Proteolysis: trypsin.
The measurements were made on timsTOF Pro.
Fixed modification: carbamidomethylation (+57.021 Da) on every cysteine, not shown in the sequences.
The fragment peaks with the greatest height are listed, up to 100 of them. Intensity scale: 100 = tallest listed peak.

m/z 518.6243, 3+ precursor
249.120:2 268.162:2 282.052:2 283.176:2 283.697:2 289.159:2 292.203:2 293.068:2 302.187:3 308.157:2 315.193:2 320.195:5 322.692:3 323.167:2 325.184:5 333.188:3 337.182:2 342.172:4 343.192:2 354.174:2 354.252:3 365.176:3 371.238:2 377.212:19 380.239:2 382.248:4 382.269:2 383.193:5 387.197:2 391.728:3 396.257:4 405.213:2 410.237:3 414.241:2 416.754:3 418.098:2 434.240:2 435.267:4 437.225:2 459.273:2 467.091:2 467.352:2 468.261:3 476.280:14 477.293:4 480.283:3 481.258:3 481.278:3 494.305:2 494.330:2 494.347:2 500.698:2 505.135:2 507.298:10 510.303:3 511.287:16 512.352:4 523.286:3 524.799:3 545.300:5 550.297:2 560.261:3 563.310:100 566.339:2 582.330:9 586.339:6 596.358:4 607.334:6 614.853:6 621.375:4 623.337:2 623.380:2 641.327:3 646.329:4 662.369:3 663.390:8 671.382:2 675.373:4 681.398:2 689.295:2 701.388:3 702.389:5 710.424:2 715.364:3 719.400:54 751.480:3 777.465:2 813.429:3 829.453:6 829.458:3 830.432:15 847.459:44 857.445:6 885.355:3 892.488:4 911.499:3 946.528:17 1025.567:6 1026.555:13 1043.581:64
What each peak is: internal-PLG 268.16, internal-GKP 283.18, b3-H2O 308.16, y6-H2O^2 322.69, internal-PVQ 325.18, b4-H2O 365.18, y3 377.21, b4 383.19, internal-PLGK 396.26, y12^3 410.24, y4 476.28, y14^3 480.28, internal-PVQGV 481.28, b5 511.29, y5-H2O 545.30, y5 563.31, y11^2 586.34, y12^2 614.85, y7-H2O 701.39, y7 719.40, y8-H2O 829.45, y8-NH3 830.43, y8 847.46, b9 892.49, y9 946.53, y10-H2O 1025.57, y10-NH3 1026.56, y10 1043.58
Best candidate: DPLGKPVQGVSVTTR - almost certain
Modified residues: none | Formula: C67H116N20O22 | Explained intensity: 67% | Backbone bonds with an ion: 11 of 14 | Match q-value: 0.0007